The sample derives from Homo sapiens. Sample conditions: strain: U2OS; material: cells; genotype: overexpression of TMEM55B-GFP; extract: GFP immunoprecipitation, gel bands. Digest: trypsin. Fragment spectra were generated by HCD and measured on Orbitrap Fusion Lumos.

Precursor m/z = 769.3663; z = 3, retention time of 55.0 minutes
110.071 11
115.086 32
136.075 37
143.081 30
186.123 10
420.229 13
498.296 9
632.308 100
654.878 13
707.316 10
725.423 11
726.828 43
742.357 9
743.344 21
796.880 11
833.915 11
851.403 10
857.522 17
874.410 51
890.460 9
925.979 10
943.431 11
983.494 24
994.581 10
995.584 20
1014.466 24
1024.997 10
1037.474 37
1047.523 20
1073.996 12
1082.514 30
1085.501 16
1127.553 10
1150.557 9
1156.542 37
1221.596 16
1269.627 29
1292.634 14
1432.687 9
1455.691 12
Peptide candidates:
* AADGNTALHYAALYNQPDC[Carbamidomethyl]LK (confidence 0.99)
Calculated mass: 2305.0797 Da
Mass error: -1.2 ppm
Source protein: Arf-GAP with SH3 domain, ANK repeat and PH domain-containing protein 3 (ASAP3, Q8TDY4)
Precursor neutral mass: 2305.077 Da
Matched peaks:
ion	m/z
y3	420.229
y5	632.308
y7	874.410
y8	1037.474
y9	1150.557
y10	1221.596
y11	1292.634
y12	1455.691
y13(2+)	796.880
y18(2+)	1024.997
y19(2+)	1082.514
b2	143.081
b9	851.403
b10	1014.466
b11	1085.501
b12	1156.542
b13	1269.627
b14	1432.687
y6-18	742.357
y6-17	743.344
y19-17(2+)	1073.996
a2	115.086
imm. H	110.071
imm. Y	136.075